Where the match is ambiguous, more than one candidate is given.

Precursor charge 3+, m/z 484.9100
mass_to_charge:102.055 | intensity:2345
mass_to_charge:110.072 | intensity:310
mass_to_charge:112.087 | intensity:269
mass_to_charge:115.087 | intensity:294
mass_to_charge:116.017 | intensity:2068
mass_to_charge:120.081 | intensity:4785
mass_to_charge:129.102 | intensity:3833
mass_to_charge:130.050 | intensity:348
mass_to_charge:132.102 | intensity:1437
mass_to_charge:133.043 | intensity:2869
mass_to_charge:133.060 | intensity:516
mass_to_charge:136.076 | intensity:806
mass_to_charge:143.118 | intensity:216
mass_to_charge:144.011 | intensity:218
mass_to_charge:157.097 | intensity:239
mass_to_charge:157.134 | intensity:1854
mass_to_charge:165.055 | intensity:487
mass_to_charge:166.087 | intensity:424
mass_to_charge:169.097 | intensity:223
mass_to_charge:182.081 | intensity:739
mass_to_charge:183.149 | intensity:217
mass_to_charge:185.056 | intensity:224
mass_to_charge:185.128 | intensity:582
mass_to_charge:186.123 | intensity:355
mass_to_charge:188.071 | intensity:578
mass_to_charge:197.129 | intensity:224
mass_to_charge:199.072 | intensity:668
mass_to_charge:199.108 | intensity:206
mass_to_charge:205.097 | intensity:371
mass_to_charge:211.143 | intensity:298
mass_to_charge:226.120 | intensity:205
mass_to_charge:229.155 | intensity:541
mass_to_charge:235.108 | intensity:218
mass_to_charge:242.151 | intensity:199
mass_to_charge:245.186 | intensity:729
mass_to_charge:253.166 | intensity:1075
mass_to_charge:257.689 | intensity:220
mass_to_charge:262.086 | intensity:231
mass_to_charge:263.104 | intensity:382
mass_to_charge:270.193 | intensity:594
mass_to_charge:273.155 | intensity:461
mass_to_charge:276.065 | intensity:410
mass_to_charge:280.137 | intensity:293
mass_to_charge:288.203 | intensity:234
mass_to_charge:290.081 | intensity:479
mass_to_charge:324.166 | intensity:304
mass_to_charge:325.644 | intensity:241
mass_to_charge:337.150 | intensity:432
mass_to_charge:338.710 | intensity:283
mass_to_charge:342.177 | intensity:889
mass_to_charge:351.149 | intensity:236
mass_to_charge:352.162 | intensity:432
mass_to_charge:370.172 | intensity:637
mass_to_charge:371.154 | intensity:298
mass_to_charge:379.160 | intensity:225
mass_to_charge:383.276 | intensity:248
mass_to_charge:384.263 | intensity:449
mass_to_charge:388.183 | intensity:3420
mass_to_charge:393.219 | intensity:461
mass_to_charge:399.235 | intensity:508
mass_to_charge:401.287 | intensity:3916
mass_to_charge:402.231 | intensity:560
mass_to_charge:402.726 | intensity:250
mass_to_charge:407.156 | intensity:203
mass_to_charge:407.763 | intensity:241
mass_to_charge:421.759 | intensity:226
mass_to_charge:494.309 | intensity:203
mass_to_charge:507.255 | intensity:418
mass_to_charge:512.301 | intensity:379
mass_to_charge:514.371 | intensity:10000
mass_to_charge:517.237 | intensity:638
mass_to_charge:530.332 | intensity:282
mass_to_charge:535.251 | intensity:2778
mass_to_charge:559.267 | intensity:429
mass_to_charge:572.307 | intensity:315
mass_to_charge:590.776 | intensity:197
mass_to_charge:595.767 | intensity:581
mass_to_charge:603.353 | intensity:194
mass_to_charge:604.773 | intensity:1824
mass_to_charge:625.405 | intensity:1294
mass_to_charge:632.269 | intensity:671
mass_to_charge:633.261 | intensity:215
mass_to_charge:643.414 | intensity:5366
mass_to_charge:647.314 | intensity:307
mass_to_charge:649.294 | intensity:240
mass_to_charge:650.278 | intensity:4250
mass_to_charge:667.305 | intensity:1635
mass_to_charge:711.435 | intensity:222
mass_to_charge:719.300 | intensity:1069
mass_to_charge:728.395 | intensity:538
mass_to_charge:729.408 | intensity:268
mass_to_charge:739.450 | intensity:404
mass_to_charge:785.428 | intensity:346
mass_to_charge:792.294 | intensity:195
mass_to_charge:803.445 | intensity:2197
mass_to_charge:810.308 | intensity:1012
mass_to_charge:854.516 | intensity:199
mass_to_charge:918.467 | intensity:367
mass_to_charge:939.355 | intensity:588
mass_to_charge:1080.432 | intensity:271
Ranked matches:
1) KGSDFDC(+57.02)ELRLL: 99%
Monoisotopic mass: 1451.7079 Da; Error: +0.2 ppm; Explained intensity: 68%; Bonds covered: 10 of 11; Protein: Heterogeneous nuclear ribonucleoprotein K (HNRNPK, P61978); Species: Homo sapiens; Observed mass: 1451.708 Da; Order taken from the database: K1-G2
Labelled peaks: 102.055 imm(E), 112.087 imm(R-NH3), 120.081 imm(F), 132.102 y1, 133.043 imm(C(cam)), 169.097 b2-NH3, 186.123 b2, 235.108 internal DF-CO, 245.186 y2, 257.689 y4^2+, 262.086 internal C(+57.02)E-CO, 263.104 internal DF, 270.193 internal LR, 273.155 b3, 276.065 internal DC(+57.02), 290.081 internal C(+57.02)E, 325.644 b6^2+, 370.172 b4-H2O, 371.154 b4-NH3, 383.276 y3-H2O, 384.263 y3-NH3, 388.183 b4, 393.219 y6-H2O^2+, 399.235 internal ELR, 401.287 y3, 402.231 y6^2+, 407.156 internal GSDF, 507.255 a5, 514.371 y4, 517.237 b5-H2O, 535.251 b5, 559.267 internal C(+57.02)ELR, 595.767 b10-H2O^2+, 604.773 b10^2+, 625.405 y5-H2O, 632.269 b6-H2O, 643.414 y5, 650.278 b6, 785.428 y6-H2O, 792.294 b7-H2O, 803.445 y6, 810.308 b7, 918.467 y7, 939.355 b8

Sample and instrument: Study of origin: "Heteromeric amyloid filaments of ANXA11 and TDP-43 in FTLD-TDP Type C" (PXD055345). In terms of species, the sample is from Homo sapiens. Experimental condition: material: prefrontal cortex, sarkosyl-insoluble filament extract; clinical group: FTLD-TDP type C; extract: sarkosyl-insoluble, chymotrypsin digest; fraction: 3. Digested with chymotrypsin. Data were collected with HCD fragmentation on Q Exactive Plus.